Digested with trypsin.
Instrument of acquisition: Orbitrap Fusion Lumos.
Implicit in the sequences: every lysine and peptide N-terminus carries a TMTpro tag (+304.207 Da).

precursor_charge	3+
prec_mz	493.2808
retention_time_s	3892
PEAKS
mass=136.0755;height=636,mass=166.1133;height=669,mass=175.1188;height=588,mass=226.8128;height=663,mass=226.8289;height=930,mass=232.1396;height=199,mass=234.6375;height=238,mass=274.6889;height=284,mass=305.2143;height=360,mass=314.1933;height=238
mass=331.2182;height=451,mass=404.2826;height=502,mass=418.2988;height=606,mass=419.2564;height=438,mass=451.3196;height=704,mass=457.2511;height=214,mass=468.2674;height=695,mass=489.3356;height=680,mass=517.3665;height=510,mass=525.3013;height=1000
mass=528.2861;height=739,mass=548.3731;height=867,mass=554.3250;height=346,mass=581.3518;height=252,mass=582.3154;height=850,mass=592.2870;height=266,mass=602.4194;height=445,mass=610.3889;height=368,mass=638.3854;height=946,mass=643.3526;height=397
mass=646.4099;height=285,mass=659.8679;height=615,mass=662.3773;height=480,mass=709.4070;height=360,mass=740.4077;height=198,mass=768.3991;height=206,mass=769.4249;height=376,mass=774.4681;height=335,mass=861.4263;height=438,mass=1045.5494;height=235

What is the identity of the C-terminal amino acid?
The residue is arginine (R).

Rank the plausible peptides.
YGLMQLHVGR
Conf.: 0.99

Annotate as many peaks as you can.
{"136.08": "imm Y", "175.12": "y1", "232.14": "y2", "234.64": "y4 2+", "305.21": "tag ion", "468.27": "y4", "525.30": "b2", "581.35": "y5", "610.39": "a3", "638.39": "b3", "643.35": "b9-H2O 2+", "709.41": "y6", "769.42": "b4"}

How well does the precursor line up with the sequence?
That is an error of +0.7 ppm, since the calculated m/z is 493.2805.

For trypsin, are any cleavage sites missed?
It has none.

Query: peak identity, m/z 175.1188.
mz=175.1188; ion=y1; description=the last residue (R), charge 1+

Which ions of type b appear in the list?
b2, b3 and b4.